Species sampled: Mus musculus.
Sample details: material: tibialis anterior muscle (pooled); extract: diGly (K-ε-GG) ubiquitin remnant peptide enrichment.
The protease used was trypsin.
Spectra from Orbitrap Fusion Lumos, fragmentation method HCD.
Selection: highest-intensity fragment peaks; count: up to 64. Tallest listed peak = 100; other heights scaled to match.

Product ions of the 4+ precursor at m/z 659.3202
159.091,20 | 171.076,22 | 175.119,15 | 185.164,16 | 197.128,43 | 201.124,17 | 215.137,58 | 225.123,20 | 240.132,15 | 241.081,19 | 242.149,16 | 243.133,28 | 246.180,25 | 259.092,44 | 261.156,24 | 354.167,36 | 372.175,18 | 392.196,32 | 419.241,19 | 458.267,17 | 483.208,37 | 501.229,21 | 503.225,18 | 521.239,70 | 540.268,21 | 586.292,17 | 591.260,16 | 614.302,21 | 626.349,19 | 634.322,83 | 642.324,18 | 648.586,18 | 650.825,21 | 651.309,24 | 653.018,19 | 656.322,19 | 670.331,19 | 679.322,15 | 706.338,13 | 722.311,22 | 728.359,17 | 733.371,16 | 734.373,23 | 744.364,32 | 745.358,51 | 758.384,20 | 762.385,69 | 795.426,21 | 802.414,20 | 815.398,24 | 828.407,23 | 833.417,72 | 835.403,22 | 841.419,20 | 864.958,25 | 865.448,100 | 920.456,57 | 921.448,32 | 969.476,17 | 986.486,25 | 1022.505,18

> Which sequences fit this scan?
ELEEISERLEEAGGATSAQIEMNK
Probability correct: 99%
Other contenders: none in contention

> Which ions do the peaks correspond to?
261.156 y2 +NK, 392.196 y3 +M, 521.239 y4 +E, 634.322 y5 +I, 762.385 y6 +Q, 833.417 y7 +A, 920.456 y8 +S, 243.133 b2 +EL, 372.175 b3 +E, 501.229 b4 +E, 614.302 b5 +I, 986.486 b8 +SER, 679.322 b11²⁺ +LEE, 503.225 y4-H2O, 744.364 y6-H2O, 745.358 y6-NH3, 815.398 y7-H2O, 225.123 b2-H2O, 354.167 b3-H2O, 483.208 b4-H2O, 670.331 b11-H2O²⁺, 706.338 b12-NH3²⁺, 215.137 a2, 201.124 int IS, 241.081 int EE-H2O, 242.149 int QI, 259.092 int EE

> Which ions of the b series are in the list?
b2, b3, b4, b5, b8 and b11.

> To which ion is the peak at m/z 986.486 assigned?
m/z 986.486 is b8: the first 8 residues (ELEEISER), charge 1+.

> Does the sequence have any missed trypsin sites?
Missed cleavage count: 1; located after R8.